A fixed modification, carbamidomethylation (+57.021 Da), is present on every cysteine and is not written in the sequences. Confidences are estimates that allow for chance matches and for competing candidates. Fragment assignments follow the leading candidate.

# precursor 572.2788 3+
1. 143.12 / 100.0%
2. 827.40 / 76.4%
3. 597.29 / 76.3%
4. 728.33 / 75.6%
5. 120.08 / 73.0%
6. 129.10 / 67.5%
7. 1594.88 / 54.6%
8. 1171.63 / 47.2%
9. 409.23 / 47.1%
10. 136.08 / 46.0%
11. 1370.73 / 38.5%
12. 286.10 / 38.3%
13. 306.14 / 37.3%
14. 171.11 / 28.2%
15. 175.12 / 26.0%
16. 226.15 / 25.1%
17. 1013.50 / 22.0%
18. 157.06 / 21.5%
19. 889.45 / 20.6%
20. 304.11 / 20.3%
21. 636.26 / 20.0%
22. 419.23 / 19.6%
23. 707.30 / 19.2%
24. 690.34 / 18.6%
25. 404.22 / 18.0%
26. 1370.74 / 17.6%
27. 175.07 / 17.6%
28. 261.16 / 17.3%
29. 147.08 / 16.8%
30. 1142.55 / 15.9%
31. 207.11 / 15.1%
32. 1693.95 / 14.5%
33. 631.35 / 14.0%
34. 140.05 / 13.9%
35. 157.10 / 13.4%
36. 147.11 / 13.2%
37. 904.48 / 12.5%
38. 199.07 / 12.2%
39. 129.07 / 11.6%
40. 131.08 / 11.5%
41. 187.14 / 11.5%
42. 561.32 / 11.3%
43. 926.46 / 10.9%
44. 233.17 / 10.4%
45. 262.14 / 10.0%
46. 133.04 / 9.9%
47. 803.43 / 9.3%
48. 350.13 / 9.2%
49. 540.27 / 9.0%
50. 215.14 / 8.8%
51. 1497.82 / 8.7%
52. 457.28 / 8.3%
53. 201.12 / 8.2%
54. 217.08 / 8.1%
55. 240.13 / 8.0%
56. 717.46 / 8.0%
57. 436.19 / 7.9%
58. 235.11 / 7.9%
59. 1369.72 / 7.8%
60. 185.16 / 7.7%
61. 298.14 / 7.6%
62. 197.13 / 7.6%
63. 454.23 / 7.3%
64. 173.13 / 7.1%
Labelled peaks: {"175.12": "y1 +R", "409.23": "y3 +PH", "540.27": "y4 +M", "597.29": "y5 +G", "728.33": "y6 +M", "827.40": "y7 +V", "926.46": "y8 +V", "1013.50": "y9 +S", "1142.55": "y10 +E", "175.07": "b2 +SS", "304.11": "b3 +E", "157.06": "b2-H2O", "286.10": "b3-H2O", "147.08": "a2"}
Top hit: SSELGVESVVMGMPHR
Confidence: confident, 99%
Precursor error: -1.9 ppm
Cleavages seen: 11 of 15
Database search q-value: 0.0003
Source protein: 2-oxoglutarate dehydrogenase complex component E1 (NEMVEDRAFT_v1g189628, A7SGK7)
Neutral mass: 1713.815 Da

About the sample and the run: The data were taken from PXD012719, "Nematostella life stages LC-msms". In terms of species, the sample is from Nematostella vectensis. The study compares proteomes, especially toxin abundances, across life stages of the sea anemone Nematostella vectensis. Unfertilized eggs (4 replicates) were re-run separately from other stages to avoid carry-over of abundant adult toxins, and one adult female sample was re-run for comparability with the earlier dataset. The proteins were cleaved with trypsin. Instrument = Q Exactive. Fragment peaks have been charge-reduced to 1+ wherever their charge could be determined.